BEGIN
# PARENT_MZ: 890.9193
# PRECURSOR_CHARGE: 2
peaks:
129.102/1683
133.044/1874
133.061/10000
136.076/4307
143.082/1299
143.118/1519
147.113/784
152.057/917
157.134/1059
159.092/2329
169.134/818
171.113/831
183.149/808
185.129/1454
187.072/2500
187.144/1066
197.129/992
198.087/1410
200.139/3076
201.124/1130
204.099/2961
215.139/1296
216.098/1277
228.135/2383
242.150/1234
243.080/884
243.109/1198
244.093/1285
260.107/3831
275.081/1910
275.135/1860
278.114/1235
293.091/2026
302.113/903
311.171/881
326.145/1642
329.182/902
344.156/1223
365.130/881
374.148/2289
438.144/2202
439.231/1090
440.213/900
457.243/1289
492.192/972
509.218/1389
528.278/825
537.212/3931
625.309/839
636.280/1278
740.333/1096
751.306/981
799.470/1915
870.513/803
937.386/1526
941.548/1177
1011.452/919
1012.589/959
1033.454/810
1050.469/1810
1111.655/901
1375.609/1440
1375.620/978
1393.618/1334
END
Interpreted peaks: Imm-C(cam) = 133.044; y1 = 133.061; Imm-Y = 136.076; internal AA = 143.082; internal IA-CO = 157.134; Imm-W = 159.092; internal IA = 185.129; y2-NH3 = 187.072; internal TI-CO = 187.144; internal TI-H2O = 197.129; internal NT-H2O = 198.087; y2 = 204.099; internal TI = 215.139; internal NT = 216.098; internal IQ = 242.150; internal QN = 243.109; b2 = 260.107; internal C[Carbamidomethyl]N = 275.081; y3 = 275.135; internal NY = 278.114; internal DW = 302.113; internal NTI-H2O = 311.171; internal QNT-H2O = 326.145; internal NTI = 329.182; internal QNT = 344.156; b3 = 374.148; internal C[Carbamidomethyl]NY = 438.144; internal IQNT = 457.243; a4 = 509.218; b4 = 537.212; b5 = 636.280; b6 = 751.306; b7 = 937.386; b8 = 1050.469; b11-H2O = 1375.609; b11 = 1393.618
Potential peptides:
1. VC[Carbamidomethyl]NYVDWIQNTIAAN - 99%
Modified residues: carbamidomethylation on C2; Molecular formula: C78H117N21O25S; Intensity explained: 68%; Bond coverage: 11 of 14; Stretches of unproven order: V1-C2, Q9-T11

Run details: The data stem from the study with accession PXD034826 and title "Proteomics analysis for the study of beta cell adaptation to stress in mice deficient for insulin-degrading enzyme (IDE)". Sample source (organism): Mus musculus. Experimental condition: strain: NOD; material: pancreatic islets. Digestion: trypsin. Instrument of acquisition: timsTOF. Note that fragments of known charge are reported as if singly charged.